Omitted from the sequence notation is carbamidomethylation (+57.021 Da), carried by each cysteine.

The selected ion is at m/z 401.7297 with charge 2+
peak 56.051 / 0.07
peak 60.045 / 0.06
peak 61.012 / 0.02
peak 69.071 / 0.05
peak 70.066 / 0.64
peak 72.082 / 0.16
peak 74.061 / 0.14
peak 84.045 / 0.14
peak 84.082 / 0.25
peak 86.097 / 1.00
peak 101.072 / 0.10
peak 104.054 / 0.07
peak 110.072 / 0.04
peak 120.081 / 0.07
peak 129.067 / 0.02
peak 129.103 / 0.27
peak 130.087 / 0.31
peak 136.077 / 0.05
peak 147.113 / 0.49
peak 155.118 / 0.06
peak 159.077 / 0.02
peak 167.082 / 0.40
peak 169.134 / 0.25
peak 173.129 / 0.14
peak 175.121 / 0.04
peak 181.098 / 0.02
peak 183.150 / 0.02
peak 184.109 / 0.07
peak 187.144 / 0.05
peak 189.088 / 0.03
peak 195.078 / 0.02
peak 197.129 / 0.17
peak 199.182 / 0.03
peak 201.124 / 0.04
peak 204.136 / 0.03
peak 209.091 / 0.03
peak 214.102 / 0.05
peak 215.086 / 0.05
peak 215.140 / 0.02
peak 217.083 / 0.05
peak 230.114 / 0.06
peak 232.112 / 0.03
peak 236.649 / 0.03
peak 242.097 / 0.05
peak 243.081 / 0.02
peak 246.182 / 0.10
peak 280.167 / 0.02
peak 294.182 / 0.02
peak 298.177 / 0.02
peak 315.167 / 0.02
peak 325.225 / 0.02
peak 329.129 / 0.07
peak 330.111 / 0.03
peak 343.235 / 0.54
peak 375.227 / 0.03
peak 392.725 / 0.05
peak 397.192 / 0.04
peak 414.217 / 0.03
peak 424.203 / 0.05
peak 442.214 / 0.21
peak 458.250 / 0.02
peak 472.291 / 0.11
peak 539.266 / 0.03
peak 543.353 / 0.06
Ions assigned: 147.113 is y(1) +K | 246.182 is y(2) +V | 343.235 is y(3) +P | 543.353 is y(5) +SI | 129.103 is y(1)-H2O | 130.087 is y(1)-NH3 | 325.225 is y(3)-H2O | 242.097 is b(2)-H2O | 243.081 is b(2)-NH3 | 329.129 is b(3)-H2O | 330.111 is b(3)-NH3 | 442.214 is b(4)-H2O | 539.266 is b(5)-H2O | 101.072 is a(1) | 232.112 is a(2) | 392.725 is parent-H2O(2+) | 169.134 is int(PV-CO) | 173.129 is int(SI-CO) | 197.129 is int(PV) | 201.124 is int(SI) | 280.167 is int(SIP-H2O) | 298.177 is int(SIP) | 60.045 is imm S | 70.066 is imm P | 72.082 is imm V | 84.045 is imm Q-NH3 | 84.082 is imm K-NH3 | 86.097 is imm L/I | 104.054 is imm M
Shortlist:
1. QMSIPVK 0.95
Mods: none
Formula: C35H63N9O10S
Calculated mass: 801.4419 Da
Bond coverage: 4 of 6
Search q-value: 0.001
Measured neutral mass: 801.445 Da

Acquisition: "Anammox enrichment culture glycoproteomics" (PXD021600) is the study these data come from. Organisms in this study: Candidatus Kuenenia stuttgartensis and Candidatus Brocadia sapporoensis. Recorded for this sample: material: enrichment culture biomass. The peptides result from digestion with trypsin. For these measurements the instrument was Q Exactive and fragmentation was done by HCD.